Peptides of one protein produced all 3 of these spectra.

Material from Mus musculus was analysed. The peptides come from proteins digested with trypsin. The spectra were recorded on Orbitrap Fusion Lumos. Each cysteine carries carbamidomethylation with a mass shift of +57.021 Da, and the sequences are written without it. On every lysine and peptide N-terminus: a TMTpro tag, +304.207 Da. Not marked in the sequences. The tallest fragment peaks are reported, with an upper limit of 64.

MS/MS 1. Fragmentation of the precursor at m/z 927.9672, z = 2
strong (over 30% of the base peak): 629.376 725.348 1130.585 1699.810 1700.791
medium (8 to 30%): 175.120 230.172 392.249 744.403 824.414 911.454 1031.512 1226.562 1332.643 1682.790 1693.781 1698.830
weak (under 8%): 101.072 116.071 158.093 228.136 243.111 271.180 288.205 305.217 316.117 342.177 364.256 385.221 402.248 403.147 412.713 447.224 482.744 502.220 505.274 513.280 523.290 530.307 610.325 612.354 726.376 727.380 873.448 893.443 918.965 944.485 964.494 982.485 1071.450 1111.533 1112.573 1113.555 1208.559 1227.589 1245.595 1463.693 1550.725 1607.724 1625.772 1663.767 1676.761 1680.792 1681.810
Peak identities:
  629.376 y5
  1130.585 y10
  725.348 b4
  175.120 y1
  392.249 b1
  744.403 y6
  1226.562 b9
  824.414 b5
  1031.512 y9
  911.454 b6
  1332.643 y12
  385.221 y3-NH3
  1463.693 y13
  530.307 y4
  403.147 SAED internal
  305.217 tag ion
  523.290 b2
  288.205 y2
  228.136 VQ internal
  944.485 y8
  610.325 b3
  1111.533 b8
  158.093 y1-NH3
  873.448 y7
  918.965 precursor-H2O 2+
  727.380 y6-NH3
  982.485 b7
  243.111 QN internal
  402.248 y3
  893.443 b6-H2O
  1112.573 y10-H2O
  513.280 y4-NH3
  612.354 y5-NH3
  1113.555 y10-NH3
  364.256 a1
  316.117 AED internal
  505.274 b2-H2O
  101.072 immonium Q
  342.177 VQN internal
  271.180 y2-NH3
  1208.559 b9-H2O
ID: SMSDVSAEDVQNLR, probability 99%

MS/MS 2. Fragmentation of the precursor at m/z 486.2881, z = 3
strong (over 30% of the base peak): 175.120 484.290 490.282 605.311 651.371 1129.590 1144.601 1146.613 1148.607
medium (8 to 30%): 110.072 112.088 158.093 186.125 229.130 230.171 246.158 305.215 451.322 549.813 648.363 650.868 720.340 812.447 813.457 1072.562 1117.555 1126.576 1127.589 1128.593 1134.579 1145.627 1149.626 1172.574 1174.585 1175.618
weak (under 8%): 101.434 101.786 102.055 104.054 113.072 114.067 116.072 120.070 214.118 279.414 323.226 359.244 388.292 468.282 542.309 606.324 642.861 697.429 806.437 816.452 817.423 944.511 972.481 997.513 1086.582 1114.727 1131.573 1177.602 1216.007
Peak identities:
  175.120 y1
  490.282 y4
  605.311 y5
  484.290 b3 2+
  549.813 b4 2+
  158.093 y1-NH3
  112.088 immonium R-NH3
  246.158 y2
  720.340 y6
  305.215 tag ion
  229.130 y2-NH3
  104.054 immonium M
  359.244 y3
ID: KDDMLAR, probability 99%

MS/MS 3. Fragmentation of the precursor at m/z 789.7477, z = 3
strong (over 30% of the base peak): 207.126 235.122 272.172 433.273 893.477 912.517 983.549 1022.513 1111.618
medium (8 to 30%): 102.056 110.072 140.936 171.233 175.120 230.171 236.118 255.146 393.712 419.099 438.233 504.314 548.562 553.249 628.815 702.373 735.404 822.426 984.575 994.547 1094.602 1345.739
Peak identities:
  912.517 y8
  1022.513 b8
  272.172 y2
  983.549 y9
  1111.618 y10
  235.122 PH internal
  433.273 b1
  893.477 b7
  207.126 PH-CO internal
  1345.739 y12
  110.072 immonium H
  822.426 b6
  628.815 b10 2+
  255.146 y2-NH3
  504.314 b2
  735.404 b5
  1094.602 y10-NH3
  702.373 y6
  102.056 immonium E
  175.120 y1
ID: QASGSSAEPHQAPLLSTEPR, probability 99%

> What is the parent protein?
LIM domain only 7 (Lmo7, A0AAQ4VMW3).